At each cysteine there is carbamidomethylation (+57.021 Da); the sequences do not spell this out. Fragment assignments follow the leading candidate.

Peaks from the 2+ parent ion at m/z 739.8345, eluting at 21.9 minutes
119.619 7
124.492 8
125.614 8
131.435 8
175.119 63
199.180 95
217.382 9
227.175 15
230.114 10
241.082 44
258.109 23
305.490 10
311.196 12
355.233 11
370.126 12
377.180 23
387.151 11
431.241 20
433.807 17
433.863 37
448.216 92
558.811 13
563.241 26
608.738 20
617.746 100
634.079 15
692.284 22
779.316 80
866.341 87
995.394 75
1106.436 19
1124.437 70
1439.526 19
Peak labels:
175.12 y1
377.18 y3
448.22 y4
563.24 y5
692.28 y6
779.32 y7
866.34 y8
995.39 y9
1124.44 y10
227.18 b2
355.23 b3
1106.44 y10-18
617.75 y11-18(2+)
199.18 a2
230.11 internal-QE-28
258.11 internal-QE
387.15 internal-QEE
Assignment: LIQEESSEDASDR
Estimated probability: 99%
Next best: nothing close
Modifications: none
Formula: C58H95N17O28
Error: +0.8 ppm
Explained intensity: 76%
Bonds covered: 10 of 12
Protein match: Lysosomal proton-coupled steroid conjugate and bile acid symporter SLC46A3 (SLC46A3, Q7Z3Q1)
Location: 449-461
Protein's organism: Homo sapiens

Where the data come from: Sample source (organism): Homo sapiens. Fragmentation type: HCD.